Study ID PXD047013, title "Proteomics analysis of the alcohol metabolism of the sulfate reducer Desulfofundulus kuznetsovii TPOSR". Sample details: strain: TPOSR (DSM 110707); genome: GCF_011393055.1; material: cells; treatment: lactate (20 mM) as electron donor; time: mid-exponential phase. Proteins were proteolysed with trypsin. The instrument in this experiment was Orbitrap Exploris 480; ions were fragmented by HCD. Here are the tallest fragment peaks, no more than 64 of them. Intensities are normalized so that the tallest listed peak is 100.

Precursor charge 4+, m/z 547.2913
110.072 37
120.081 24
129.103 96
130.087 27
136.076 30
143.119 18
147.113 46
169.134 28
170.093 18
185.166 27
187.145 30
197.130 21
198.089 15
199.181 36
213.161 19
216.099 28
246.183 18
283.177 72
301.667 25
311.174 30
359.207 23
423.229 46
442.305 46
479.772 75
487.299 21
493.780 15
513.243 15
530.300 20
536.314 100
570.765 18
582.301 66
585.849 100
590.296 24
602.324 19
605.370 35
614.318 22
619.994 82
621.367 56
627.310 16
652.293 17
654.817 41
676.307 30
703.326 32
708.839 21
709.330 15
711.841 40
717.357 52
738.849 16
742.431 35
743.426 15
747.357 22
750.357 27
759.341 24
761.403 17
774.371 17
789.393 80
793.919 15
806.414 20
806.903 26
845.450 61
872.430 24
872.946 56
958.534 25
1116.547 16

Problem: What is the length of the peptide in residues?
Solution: Peptide length = 20 residues.

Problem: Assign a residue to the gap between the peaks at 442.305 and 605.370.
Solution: gap=163.065; residue=tyrosine (Y); residue mass=163.063

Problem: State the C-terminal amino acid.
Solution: The residue is lysine (K).

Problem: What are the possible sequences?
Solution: GGTILGTTNRDNPFHYPVVK (confident, 99%)

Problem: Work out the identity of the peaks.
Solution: 110.072 (imm H), 120.081 (imm F), 129.103 (y1-H2O), 130.087 (y1-NH3), 136.076 (imm Y), 147.113 (y1), 198.089 (b3-H2O), 216.099 (b3), 246.183 (y2), 311.174 (b4-H2O), 442.305 (y4), 493.780 (y8^2), 582.301 (y15^3), 605.370 (y5), 619.994 (y16^3), 742.431 (y6), 793.919 (y13^2), 872.946 (y15^2)
Probably co-isolated: RPDGSYIKFDENAAVIIKDDKSPR (5+, m/z 547.69): 359.207 (y3), 487.299 (y4), 513.243 (b5), 676.307 (b6), 717.357 (y6), 789.393 (b7), 845.450 (y7), 958.534 (y8)